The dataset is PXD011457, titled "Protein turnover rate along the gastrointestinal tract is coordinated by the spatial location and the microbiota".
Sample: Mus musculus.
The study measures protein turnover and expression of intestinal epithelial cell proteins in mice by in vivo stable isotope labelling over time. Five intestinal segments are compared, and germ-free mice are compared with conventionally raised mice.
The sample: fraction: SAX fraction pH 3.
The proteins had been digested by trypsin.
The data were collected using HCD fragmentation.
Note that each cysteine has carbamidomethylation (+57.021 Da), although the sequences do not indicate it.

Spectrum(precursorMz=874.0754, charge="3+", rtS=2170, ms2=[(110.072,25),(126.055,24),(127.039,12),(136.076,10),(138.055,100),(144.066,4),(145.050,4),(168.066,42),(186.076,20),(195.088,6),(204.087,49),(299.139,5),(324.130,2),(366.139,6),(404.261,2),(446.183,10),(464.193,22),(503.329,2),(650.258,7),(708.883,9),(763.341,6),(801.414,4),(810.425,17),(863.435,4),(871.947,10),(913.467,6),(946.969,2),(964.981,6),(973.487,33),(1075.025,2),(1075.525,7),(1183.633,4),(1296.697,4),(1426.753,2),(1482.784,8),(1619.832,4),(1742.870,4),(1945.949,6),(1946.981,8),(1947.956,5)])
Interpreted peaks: imm. H = 110.072 | imm. Y = 136.076 | oxonium HexNAc fragment = 138.055 | oxonium HexNAc fragment = 144.066 | oxonium HexNAc-2H2O = 168.066 | oxonium HexNAc-H2O = 186.076 | internal-HG = 195.088 | oxonium HexNAc = 204.087 | a2+ = 299.139 | internal-HGE = 324.130 | oxonium HexHexNAc = 366.139 | y3+ = 404.261 | b3-H2O+ = 446.183 | b3+ = 464.193 | y4+ = 503.329 | b5+ = 650.258 | y12++ = 708.883 | b6+ = 763.341 | Y0++ = 871.947 | Y1++ = 973.487 | Y2++ = 1075.025 | Y1+ = 1945.949
Sequences that fit:
- YYHGELSYLNVTRK with an N-glycan of about 876 Da, composition not settled, taking the precursor as the M+1 isotope peak (0.90)